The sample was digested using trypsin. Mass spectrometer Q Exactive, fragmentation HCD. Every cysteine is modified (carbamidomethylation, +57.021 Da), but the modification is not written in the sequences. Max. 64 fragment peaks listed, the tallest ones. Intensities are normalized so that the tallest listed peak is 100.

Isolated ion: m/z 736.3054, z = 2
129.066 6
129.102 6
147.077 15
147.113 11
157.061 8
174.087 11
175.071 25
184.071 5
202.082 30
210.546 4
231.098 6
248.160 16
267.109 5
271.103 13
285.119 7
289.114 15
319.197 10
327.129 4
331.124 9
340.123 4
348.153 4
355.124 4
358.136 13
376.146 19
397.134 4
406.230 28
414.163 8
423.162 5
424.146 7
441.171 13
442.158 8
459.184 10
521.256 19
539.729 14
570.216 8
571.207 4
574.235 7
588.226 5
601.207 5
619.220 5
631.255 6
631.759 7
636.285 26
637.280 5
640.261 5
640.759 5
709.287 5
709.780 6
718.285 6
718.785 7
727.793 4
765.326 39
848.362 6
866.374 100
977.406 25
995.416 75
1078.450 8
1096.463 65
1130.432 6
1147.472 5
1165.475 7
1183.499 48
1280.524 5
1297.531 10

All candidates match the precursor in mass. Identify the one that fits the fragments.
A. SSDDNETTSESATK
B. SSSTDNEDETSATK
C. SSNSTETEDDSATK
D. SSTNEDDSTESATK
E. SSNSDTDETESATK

Choose C, SSNSTETEDDSATK.

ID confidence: confident, 99%
Interpreted peaks: y1 147.11; y2 248.16; y3 319.20; y4 406.23; y5 521.26; y6 636.29; y7 765.33; y8 866.37; y9 995.42; y10 1096.46; y11 1183.50; y12 1297.53; b2 175.07; b3 289.11; b4 376.15; y1-H2O 129.10; y8-H2O 848.36; y9-H2O 977.41; y10-H2O 1078.45; y10-H2O^2 539.73; y11-H2O 1165.48; y12-NH3^2 640.76; b2-H2O 157.06; b3-H2O 271.10; b4-H2O 358.14; b5-H2O 459.18; b6-H2O 588.23; a2 147.08; a4 348.15; prec-NH3^2 727.79; SN-CO internal 174.09; SN-H2O internal 184.07; SN internal 202.08; TE internal 231.10